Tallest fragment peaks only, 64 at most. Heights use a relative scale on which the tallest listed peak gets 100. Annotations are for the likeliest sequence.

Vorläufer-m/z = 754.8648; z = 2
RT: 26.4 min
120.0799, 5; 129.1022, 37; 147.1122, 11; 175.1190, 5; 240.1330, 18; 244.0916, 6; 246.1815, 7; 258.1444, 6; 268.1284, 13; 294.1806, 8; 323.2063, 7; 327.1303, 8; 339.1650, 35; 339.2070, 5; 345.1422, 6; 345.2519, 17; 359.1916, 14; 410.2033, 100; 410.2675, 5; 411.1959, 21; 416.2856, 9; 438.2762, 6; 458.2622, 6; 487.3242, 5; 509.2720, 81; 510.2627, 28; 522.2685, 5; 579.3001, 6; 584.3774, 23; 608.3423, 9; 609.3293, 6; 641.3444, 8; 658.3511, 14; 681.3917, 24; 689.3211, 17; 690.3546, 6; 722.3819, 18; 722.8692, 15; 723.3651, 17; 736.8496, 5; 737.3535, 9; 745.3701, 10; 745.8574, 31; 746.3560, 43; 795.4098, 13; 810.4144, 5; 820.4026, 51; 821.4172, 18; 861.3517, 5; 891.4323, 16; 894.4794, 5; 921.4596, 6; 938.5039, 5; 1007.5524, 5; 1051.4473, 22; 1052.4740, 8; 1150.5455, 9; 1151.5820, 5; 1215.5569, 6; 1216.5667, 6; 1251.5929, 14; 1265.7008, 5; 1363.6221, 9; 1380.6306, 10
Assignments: 120.0799 is immonium F; 129.1022 is y1-H2O; 147.1122 is y1; 240.1330 is b2-H2O; 258.1444 is b2; 294.1806 is y2; 359.1916 is b3; 458.2622 is b4; 522.2685 is y4; 579.3001 is y5; 689.3211 is b6; 745.8574 is parent-H2O(2+); 746.3560 is parent-NH3(2+); 820.4026 is y8; 891.4323 is y9; 1150.5455 is y11; 1215.5569 is b12; 1216.5667 is b12 13C; 1251.5929 is y12; 1363.6221 is y13-NH3; 1380.6306 is y13
ID: KETVC[Carbamidomethyl]APGSGPMFK
Confidence: 0.99
PTMs: carbamidomethylation on C5 | Elemental formula: C65H105N17O20S2 | Mass error: -0.8 ppm | Share of listed intensity explained: 34% | Cleavages seen: 10 of 13 | Observed mass: 1507.715 Da | Order not shown by the fragments: P7-S9, P11-M12

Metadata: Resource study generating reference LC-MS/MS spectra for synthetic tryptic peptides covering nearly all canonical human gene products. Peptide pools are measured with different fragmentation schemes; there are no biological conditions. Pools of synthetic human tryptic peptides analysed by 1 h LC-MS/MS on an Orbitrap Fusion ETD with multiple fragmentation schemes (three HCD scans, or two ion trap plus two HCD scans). Sample details: run type: standard. Tandem mass spectra were obtained by HCD. Material: synthetic peptides.